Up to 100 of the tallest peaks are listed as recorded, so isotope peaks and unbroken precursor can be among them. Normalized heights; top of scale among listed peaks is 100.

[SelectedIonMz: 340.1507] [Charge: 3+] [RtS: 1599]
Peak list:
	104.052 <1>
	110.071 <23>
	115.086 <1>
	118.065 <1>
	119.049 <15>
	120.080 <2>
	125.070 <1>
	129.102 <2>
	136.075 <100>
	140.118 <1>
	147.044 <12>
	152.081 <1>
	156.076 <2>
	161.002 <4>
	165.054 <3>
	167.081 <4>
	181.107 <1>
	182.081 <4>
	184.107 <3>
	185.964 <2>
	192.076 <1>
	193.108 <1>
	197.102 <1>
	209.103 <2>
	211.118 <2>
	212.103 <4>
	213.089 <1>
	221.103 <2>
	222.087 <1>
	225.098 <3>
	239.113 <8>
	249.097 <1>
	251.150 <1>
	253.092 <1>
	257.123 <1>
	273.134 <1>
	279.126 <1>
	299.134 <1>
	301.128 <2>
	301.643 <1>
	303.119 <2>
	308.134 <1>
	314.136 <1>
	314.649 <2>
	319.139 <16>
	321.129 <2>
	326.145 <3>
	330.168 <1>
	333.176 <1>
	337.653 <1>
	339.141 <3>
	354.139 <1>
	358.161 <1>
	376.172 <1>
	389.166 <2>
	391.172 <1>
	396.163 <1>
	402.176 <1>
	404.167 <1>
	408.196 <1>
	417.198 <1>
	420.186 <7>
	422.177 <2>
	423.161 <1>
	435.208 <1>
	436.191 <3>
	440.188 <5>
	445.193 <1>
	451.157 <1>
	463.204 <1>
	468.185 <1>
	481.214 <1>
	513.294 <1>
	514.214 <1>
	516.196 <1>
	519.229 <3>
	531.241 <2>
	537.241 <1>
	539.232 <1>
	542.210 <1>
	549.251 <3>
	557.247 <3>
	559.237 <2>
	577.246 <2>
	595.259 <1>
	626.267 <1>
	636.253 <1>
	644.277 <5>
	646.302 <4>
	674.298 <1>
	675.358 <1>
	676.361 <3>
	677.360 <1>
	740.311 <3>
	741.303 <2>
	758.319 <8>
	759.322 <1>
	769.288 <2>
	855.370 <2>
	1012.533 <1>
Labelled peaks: 110.071 is H immonium; 136.075 is Y immonium; 182.081 is y1+; 184.107 is int(PN-CO); 197.102 is int(SH-CO); 211.118 is int(HT-CO); 212.103 is int(PN); 221.103 is int(HT-H2O); 225.098 is int(SH); 239.113 is int(HT); 279.126 is y4++; 299.134 is int(PNS); 301.128 is y2-H2O+; 308.134 is int(SHT-H2O); 319.139 is y2+; 321.129 is int(NSH-H2O); 326.145 is int(SHT); 339.141 is int(NSH); 358.161 is int(HTH-H2O); 376.172 is int(HTH); 402.176 is y3-H2O+; 420.186 is y3+; 436.191 is int(PNSH); 440.188 is int(NSHT); 463.204 is int(SHTH); 537.241 is int(PNSHT); 539.232 is y4-H2O+; 557.247 is y4+; 626.267 is y5-H2O+; 644.277 is y5+; 674.298 is int(PNSHTH); 740.311 is y6-H2O+; 758.319 is y6+; 759.322 is y6+ iso1; 855.370 is y7+
Peptide: YPNSHTHY
Certainty: 0.99
Modified residues: none
Mass error: -0.2 ppm
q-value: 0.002
Residues the ladder does not order: none

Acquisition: Sample details: organism: Homo sapiens infected with Mycobacterium bovis BCG; strain: THP-1; material: macrophage-like cells (PMA-differentiated); treatment: infection with BCG-GFP; extract: HLA class I-bound peptides (W6/32 immunoprecipitation); fraction: pooled even HPLC fractions. Was there a digestion step? No, the peptides were measured without protease treatment. The instrument in this experiment was Orbitrap Fusion Lumos.